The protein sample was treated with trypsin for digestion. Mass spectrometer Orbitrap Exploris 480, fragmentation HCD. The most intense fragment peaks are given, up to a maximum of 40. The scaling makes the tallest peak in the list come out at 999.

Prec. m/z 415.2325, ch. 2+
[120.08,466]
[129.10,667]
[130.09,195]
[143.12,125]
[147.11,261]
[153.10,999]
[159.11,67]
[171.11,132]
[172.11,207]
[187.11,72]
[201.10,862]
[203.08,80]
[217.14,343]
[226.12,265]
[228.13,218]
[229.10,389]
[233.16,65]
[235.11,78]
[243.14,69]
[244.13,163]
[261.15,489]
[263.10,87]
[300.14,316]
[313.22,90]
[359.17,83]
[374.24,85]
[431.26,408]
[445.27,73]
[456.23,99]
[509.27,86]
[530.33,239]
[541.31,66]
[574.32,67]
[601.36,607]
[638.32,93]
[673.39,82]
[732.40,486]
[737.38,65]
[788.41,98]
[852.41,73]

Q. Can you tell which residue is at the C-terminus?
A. Lysine (K).

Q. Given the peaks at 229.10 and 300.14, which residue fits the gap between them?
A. Here the gap is 71.04, a match for alanine (A) with its residue mass of 71.04.

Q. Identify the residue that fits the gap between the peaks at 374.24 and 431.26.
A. The peaks are 57.02 apart, matching glycine (G) with residue mass 57.02.

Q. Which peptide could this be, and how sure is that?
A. PMAVGLNK (very high)

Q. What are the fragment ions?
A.
201.10: a2
129.10: y1-H2O
601.36: y6
261.15: y2
732.40: y7
431.26: y4
229.10: b2
300.14: b3
147.11: y1
530.33: y5
228.13: internal-LN
130.09: y1-NH3
244.13: y2-NH3
171.11: internal-AV
143.12: internal-AV-CO
456.23: b5
374.24: y3
359.17: internal-MAVG
203.08: internal-MA
243.14: y2-H2O